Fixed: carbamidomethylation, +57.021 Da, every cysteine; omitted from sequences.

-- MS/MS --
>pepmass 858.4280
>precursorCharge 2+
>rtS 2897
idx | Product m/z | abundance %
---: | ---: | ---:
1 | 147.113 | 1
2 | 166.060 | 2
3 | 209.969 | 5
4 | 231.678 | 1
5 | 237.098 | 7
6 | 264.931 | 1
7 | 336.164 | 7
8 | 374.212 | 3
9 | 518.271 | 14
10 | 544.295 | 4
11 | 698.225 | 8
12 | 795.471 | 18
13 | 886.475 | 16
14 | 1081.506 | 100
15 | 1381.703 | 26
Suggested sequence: [Formyl]-HAVVTVPAYFNDAQR
Certainty: 40%
Measured neutral mass: 1714.841 Da
Peak annotations: 166.06 is b1 | 237.10 is b2 | 336.16 is b3 | 374.21 is y3 | 518.27 is b5-H2O | 1081.51 is y9

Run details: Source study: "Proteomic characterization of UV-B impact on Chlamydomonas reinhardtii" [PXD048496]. Sample source (organism): Chlamydomonas reinhardtii. Sample conditions: material: cells, membrane-enriched pellet; treatment: control (UV-B blocked); time: 16 h; medium: High Salt Medium. Digestion enzyme: trypsin. Recorded on Q Exactive HF.